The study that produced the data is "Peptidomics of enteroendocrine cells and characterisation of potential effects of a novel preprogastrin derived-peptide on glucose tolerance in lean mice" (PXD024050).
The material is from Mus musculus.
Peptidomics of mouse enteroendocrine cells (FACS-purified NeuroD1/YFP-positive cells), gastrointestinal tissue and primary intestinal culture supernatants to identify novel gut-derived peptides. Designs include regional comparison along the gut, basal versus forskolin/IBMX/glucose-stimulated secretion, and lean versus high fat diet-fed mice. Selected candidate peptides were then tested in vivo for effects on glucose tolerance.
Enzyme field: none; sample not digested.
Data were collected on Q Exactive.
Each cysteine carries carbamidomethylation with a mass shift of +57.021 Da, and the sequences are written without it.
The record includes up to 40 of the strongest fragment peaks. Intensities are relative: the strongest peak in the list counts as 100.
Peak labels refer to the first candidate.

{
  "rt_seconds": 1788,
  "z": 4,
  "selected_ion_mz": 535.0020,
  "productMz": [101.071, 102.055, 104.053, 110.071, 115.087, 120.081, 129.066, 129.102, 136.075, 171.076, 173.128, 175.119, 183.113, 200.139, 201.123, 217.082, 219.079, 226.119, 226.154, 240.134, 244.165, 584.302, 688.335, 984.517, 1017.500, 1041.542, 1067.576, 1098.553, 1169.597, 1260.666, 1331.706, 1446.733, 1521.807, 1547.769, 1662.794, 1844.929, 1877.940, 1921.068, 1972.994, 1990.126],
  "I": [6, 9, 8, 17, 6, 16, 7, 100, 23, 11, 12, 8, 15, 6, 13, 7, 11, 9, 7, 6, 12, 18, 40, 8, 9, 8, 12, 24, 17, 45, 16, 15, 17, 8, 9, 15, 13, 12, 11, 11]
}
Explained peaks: 101.071 imm. Q, 102.055 a1, 104.053 imm. M, 110.071 imm. H, 129.102 y1-H2O, 201.123 a2, 226.154 y2-H2O, 244.165 y2, 584.302 y6, 1260.666 y12, 1331.706 y13, 1446.733 y14, 1547.769 y15, 1662.794 y16
Best hit: EVDMDTDAPQVSHKPGGEPK (90%)
Modified residues: none | Formula: C89H141N25O34S | Backbone bonds with an ion: 7 of 19 | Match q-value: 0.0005 | Protein match: Cytoplasmic dynein 1 heavy chain 1 (Dync1h1, Q9JHU4) | Position in protein: 933-952 | Protein's organism: Mus musculus | Order not fixed by the main ion series: E1-M4, P9-K14, P15-E18, P19-K20